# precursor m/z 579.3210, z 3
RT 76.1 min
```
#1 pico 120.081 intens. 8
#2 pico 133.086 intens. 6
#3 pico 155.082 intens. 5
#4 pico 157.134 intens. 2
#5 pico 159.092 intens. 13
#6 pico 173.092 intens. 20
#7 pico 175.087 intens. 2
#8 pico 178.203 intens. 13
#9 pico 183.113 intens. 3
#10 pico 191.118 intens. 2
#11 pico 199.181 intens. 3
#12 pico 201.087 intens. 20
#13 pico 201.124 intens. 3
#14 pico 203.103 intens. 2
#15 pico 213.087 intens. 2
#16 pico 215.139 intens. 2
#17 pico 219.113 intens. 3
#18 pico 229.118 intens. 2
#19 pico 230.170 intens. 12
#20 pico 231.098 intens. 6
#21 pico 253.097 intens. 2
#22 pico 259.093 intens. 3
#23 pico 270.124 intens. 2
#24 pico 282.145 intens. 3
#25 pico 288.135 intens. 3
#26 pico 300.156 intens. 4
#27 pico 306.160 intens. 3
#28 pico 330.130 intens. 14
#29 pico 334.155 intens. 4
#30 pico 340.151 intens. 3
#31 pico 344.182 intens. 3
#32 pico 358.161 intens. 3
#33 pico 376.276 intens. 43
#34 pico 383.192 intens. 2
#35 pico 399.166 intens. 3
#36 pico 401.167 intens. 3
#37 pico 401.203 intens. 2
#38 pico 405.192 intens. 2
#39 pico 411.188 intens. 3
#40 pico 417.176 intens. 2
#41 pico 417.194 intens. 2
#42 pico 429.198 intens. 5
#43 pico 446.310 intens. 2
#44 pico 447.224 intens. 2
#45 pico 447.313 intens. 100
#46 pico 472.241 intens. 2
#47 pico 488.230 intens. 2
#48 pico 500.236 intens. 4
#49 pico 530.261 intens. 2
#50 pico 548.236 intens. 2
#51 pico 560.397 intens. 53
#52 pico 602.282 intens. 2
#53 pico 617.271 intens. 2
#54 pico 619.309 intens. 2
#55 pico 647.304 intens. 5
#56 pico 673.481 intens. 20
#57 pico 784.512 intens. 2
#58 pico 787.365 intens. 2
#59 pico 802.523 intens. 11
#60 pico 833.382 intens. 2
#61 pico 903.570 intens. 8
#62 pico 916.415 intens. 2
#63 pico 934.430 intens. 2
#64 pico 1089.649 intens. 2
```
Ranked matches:
#1 AEEVAFWTELLAK(tmt), firm, 99%
Elemental formula: C79[13C]4H127N16[15N]O23 | Calculated monoisotopic mass: 1734.9395 Da | Matched intensity: 88% | Backbone bonds with an ion: 11 of 12 | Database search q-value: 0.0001
Peak labels: y1 (376.276) | y2 (447.313) | y3 (560.397) | y4 (673.481) | y5 (802.523) | y6 (903.570) | y7 (1089.649) | b2 (201.087) | b3 (330.130) | b4 (429.198) | b5 (500.236) | b6 (647.304) | b7 (833.382) | b8 (934.430) | y5-H2O (784.512) | b4-H2O (411.188) | b8-H2O (916.415) | a2 (173.092) | a4 (401.203) | a5 (472.241) | a6 (619.309) | AF-CO internal (191.118) | EV-CO internal (201.124) | TE-CO internal (203.103) | TE-H2O internal (213.087) | AF internal (219.113) | EV internal (229.118) | TE internal (231.098) | EE internal (259.093) | WT-H2O internal (270.124) | EVA-H2O internal (282.145) | WT internal (288.135) | EVA internal (300.156) | FW-CO internal (306.160) | FW internal (334.155) | EEV-H2O internal (340.151) | TEL internal (344.182) | EEV internal (358.161) | WTE-H2O internal (399.166) | AFW internal (405.192) | WTE internal (417.176) | EVAF internal (447.224) | WTEL internal (530.261) | imm. F (120.081) | imm. W (159.092) | tag ion (230.170)

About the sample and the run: Organism(s): Mus musculus. Conditions of this sample: run type: fraction series; material: liver; genotype: Hlcs floxed; time: 24 h fasted; tmt mix: eGFP-injected control and iCre-injected Hlcs liver knockout; fraction: 4. The sample was digested using trypsin. The instrument in this experiment was Orbitrap Fusion Lumos; ions were fragmented by HCD.